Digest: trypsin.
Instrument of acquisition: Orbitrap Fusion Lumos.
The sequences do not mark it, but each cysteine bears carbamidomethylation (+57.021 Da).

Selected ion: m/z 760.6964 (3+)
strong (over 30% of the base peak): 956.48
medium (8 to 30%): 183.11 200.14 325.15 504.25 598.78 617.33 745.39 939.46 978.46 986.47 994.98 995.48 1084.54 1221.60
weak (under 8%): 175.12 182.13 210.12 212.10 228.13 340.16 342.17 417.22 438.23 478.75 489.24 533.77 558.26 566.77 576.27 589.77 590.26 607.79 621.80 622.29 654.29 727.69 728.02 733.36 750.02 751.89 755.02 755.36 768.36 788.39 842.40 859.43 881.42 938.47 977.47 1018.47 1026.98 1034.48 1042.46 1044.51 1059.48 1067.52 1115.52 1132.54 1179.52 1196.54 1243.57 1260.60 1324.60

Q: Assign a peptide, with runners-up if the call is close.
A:
- QVNLADRM(+15.99)DHQPNQLSGGQR [near certain, 99%]

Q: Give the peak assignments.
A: 175.12 = y1 | 417.22 = y4 | 504.25 = y5 | 617.33 = y6 | 745.39 = y7 | 859.43 = y8 | 956.48 = y9 | 478.75 = y9++ | 1084.54 = y10 | 1221.60 = y11 | 1026.98 = y18++ | 228.13 = b2 | 342.17 = b3 | 1059.48 = b9 | 1196.54 = b10 | 598.78 = b10++ | 1324.60 = b11 | 842.40 = y8-NH3 | 938.47 = y9-H2O | 939.46 = y9-NH3 | 1067.52 = y10-NH3 | 533.77 = y10-H2O++ | 994.98 = y18-CH4SO++ | 1018.47 = y18-NH3++ | 210.12 = b2-H2O | 325.15 = b3-NH3 | 438.23 = b4-NH3 | 995.48 = b9-CH4SO | 1042.46 = b9-NH3 | 1132.54 = b10-CH4SO | 1179.52 = b10-NH3 | 589.77 = b10-H2O++ | 590.26 = b10-NH3++ | 1260.60 = b11-CH4SO | 654.29 = b11-NH3++ | 200.14 = a2 | 755.02 = prec-NH3+++ | 212.10 = PN internal | 340.16 = QPN internal | 755.36 = prec-NH3+++ isotope

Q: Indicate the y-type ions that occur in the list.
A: y1, y4, y5, y6, y7, y8, y9, y10, y11 and y18.

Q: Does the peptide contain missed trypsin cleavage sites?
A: n = 1; after R7.